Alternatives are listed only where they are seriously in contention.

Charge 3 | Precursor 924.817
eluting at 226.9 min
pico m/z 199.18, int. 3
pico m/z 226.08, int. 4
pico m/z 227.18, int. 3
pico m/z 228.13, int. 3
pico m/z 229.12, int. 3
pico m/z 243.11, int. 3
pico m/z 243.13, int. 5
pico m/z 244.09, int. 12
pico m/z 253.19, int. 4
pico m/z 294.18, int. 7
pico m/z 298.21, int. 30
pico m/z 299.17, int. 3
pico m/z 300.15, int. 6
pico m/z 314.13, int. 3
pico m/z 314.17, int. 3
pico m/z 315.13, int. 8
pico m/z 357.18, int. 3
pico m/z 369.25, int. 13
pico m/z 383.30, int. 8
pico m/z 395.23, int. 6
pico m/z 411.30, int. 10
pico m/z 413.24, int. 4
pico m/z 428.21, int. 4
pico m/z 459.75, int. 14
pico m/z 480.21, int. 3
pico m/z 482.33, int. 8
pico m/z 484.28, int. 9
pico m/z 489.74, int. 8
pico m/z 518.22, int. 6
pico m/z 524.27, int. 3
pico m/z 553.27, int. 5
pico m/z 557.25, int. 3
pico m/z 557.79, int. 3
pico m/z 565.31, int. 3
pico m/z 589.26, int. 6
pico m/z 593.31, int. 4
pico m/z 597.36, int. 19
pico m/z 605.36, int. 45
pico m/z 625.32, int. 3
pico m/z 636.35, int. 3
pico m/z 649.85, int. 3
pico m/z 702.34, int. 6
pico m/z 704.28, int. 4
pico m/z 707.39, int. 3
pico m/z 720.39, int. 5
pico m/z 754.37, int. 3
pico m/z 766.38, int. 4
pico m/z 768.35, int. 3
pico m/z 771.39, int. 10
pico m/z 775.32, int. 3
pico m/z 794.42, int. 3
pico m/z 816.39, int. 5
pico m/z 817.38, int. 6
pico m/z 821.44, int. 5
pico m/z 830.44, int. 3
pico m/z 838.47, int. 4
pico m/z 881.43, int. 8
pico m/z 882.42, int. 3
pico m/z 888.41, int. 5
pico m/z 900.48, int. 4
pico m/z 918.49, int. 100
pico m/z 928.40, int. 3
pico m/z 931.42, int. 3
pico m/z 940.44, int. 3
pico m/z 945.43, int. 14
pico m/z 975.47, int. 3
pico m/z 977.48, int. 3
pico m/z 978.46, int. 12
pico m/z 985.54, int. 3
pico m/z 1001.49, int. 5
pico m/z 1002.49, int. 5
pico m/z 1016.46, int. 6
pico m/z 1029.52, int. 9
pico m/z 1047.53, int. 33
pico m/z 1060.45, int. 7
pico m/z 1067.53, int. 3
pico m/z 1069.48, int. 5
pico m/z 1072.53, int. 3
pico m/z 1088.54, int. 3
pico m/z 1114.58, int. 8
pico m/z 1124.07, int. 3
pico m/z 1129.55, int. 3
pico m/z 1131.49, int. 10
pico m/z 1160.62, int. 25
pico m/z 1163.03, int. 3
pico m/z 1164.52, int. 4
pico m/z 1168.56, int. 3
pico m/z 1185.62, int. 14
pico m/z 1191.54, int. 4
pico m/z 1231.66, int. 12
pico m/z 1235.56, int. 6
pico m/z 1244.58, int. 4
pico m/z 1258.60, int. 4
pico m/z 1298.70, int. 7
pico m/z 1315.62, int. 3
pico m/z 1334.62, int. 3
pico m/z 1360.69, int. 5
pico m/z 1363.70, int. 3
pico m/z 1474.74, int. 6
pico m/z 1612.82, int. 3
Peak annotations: 294.18: y2, 395.23: y3, 605.36: y5, 720.39: y6, 821.44: y7, 918.49: y8, 459.75: y8^2, 1047.53: y9, 524.27: y9^2, 1160.62: y10, 1231.66: y11, 1360.69: y12, 1474.74: y13, 794.42: y14^2, 1088.54: y20^2, 298.21: b3, 411.30: b4, 482.33: b5, 597.36: b6, 838.47: b9, 985.54: b10, 1114.58: b11, 1185.62: b12, 1298.70: b13, 1612.82: b16, 900.48: y8-18, 1029.52: y9-18, 1002.49: y18-18^2, 383.30: a4, 199.18: internal LI-28, 226.08: internal NE-18, 227.18: internal LI, 228.13: internal LN, 243.13: internal LE, 244.09: internal NE, 299.17: internal ALN, 300.15: internal IAD, 314.13: internal PTD, 314.17: internal EAL, 315.13: internal NEA, 357.18: internal LNE, 369.25: internal ALIA, 413.24: internal LIAD, 428.21: internal EALN, 518.22: internal PGSFE, 589.26: internal PGSFEA, 625.32: internal PTDPLT
What it could be:
1. IALIADPGSFEALNEALEPTDPLTFK - 99%
PTMs: none; Molecular formula: C127H198N28O41; Calculated mass: 2771.4269 Da; Explained intensity: 67%; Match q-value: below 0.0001; Measured neutral mass: 2771.429 Da; Order not shown by the fragments: I1-L3, P7-S9, P22-L23, F25-K26

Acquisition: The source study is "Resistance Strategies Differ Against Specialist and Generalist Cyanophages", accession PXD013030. Conditions of this sample: organism: Synechococcus; treatment: uninfected. The digest was prepared with trypsin. Instrument used: Q Exactive. Fragmentation used: HCD.